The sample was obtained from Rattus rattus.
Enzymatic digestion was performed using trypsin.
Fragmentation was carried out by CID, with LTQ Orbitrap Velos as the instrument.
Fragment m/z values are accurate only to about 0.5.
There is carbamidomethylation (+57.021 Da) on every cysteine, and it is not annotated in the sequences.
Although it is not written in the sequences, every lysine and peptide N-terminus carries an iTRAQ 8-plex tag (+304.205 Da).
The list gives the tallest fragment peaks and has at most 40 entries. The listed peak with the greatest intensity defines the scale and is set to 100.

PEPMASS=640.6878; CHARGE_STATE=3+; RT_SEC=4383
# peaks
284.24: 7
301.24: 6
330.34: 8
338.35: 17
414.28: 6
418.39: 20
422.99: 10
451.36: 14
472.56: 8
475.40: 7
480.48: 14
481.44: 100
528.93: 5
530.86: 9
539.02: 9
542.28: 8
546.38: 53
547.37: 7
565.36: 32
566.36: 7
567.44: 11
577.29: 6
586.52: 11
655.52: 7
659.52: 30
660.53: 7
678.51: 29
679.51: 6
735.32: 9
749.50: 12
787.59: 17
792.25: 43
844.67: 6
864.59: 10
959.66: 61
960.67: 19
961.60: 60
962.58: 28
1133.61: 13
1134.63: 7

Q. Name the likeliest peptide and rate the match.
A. LGALQGDPDALNLYR, probability 99%

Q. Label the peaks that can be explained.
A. 338.35 = y2; 451.36 = y3; 565.36 = y4; 678.51 = y5; 749.50 = y6; 864.59 = y7; 961.60 = y8; 481.44 = y8 2+; 539.02 = y9 2+; 1133.61 = y10; 567.44 = y10 2+; 418.39 = b1; 475.40 = b2; 546.38 = b3; 659.52 = b4; 330.34 = b4 2+; 787.59 = b5; 844.67 = b6; 422.99 = b6 2+; 959.66 = b7; 480.48 = b7 2+; 528.93 = b8 2+; 586.52 = b9 2+; 735.32 = b12 2+; 792.25 = b13 2+; 472.56 = y8-H2O 2+; 566.36 = y4 iso1; 679.51 = y5 iso1; 960.67 = b7 iso1; 962.58 = y8 iso1; 1134.63 = y10 iso1